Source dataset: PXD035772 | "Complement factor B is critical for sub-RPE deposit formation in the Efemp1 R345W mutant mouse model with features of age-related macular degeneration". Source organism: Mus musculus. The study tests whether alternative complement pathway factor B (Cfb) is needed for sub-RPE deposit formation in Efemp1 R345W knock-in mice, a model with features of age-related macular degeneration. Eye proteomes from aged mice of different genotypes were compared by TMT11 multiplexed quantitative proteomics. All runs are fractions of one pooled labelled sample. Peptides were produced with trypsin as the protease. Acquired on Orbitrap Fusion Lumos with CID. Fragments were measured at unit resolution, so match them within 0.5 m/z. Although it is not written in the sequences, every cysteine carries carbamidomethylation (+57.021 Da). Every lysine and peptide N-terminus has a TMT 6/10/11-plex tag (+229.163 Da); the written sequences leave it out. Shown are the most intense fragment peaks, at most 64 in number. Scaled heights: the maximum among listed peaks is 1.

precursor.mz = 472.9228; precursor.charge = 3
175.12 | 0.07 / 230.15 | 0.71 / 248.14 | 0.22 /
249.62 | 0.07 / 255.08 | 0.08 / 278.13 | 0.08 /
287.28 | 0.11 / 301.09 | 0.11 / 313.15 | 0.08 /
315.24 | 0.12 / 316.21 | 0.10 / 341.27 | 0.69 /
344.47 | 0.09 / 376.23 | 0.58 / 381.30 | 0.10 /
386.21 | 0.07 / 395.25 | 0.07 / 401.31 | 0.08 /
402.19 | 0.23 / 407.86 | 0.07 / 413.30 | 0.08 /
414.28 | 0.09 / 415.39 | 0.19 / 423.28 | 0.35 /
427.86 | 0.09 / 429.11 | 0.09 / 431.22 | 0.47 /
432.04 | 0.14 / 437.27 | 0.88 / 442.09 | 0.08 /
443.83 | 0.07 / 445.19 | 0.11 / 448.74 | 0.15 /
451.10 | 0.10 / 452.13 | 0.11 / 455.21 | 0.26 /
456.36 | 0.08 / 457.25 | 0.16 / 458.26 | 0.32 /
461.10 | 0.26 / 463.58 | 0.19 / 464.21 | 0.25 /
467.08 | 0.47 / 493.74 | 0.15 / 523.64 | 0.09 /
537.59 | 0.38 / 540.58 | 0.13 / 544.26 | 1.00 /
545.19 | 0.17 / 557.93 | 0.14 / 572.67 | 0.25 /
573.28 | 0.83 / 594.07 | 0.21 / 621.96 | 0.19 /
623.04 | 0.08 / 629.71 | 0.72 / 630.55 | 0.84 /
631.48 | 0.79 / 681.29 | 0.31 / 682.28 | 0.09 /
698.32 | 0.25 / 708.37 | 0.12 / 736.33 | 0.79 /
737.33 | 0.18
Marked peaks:
175.12: y1 +R
431.22: y3 +QQ
544.26: y4 +L
681.29: y5 +H
341.27: y5++
451.10: y7++ +GY
301.09: b1 +A
573.28: b4 +NTG
736.33: b5 +Y
437.27: b6++ +H
493.74: b7++ +L
557.93: b8++ +Q
621.96: b9++ +Q
467.08: precursor-H2O+++
432.04: y3 M+1
545.19: y4 M+1
682.28: y5 M+1
737.33: b5 M+1
Suggested sequence: ANTGYHLQQR (99%)
Modified residues: only the fixed ones
Formula: C58[13C]4H98N19[15N]O18
Theoretical neutral mass: 1415.7473 Da
Error: -0.5 ppm
Matched intensity: 41%
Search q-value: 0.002
Source protein: Erbin (Erbin, Q80TH2)
Position in protein: 1036-1045
Species: Mus musculus